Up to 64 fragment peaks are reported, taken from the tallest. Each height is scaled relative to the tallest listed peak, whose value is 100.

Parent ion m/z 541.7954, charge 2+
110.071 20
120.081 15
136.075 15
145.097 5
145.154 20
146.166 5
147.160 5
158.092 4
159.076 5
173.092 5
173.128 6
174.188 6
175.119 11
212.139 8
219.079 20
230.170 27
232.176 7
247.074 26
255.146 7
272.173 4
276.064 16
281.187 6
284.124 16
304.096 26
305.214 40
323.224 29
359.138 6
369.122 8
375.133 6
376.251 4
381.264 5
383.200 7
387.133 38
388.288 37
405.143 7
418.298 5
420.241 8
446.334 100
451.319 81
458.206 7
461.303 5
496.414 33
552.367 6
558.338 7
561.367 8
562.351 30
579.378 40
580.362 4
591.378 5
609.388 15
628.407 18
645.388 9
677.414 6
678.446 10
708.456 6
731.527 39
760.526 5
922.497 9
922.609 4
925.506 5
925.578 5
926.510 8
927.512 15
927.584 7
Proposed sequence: [Acetyl]-M[Oxidation]GGTVQK[TMTpro]
Assignment confidence: 70%
Could also be: nothing close
Neutral mass: 1081.576 Da
Fragment ions:
219.079  a2
247.074  b2
304.096  b3
305.214  tag ion
387.133  b4-H2O
405.143  b4
451.319  y1
561.367  y2-H2O
562.351  y2-NH3
579.378  y2
678.446  y3

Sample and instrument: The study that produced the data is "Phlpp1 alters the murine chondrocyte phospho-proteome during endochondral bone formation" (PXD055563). The biological source of the sample is Mus musculus. Sample conditions: material: chondrocytes; extract: total protein (unenriched); fraction: 12. The sample was digested using trypsin. Run on Orbitrap Fusion Lumos.